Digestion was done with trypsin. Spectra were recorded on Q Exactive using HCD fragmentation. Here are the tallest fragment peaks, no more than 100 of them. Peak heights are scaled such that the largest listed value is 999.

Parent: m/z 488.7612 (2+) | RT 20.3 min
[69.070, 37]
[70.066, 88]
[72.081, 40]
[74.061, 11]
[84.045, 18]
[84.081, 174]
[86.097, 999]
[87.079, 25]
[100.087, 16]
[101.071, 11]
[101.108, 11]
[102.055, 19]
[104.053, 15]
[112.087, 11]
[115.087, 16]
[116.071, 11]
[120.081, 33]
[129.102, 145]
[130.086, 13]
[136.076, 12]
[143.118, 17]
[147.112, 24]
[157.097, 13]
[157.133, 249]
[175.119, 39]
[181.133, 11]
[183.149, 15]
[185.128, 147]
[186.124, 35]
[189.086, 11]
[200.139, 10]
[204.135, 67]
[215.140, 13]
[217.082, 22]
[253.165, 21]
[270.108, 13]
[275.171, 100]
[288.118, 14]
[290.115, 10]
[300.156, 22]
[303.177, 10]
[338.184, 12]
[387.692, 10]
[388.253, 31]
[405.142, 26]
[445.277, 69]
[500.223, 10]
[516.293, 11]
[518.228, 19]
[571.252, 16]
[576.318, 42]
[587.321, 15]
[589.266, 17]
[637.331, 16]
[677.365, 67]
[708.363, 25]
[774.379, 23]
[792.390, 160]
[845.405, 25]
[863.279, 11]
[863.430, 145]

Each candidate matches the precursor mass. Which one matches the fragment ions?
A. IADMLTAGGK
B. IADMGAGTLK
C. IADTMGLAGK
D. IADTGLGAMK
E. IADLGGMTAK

C fits best.

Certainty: secure
Peak labels: {"147.11": "y1", "204.14": "y2", "275.17": "y3", "388.25": "y4", "445.28": "y5", "576.32": "y6", "677.37": "y7", "792.39": "y8", "863.43": "y9", "185.13": "b2", "300.16": "b3", "589.27": "b6", "129.10": "y1-H2O", "130.09": "y1-NH3", "186.12": "y2-H2O", "774.38": "y8-H2O", "387.69": "y8-H2O 2+", "571.25": "b6-H2O", "157.13": "a2", "189.09": "internal DT-CO", "217.08": "internal DT", "270.11": "internal ADT-H2O", "288.12": "internal ADT", "290.12": "internal TMG", "405.14": "internal DTMG", "74.06": "imm. T", "84.08": "imm. K-NH3", "86.10": "imm. L/I", "101.11": "imm. K", "104.05": "imm. M"}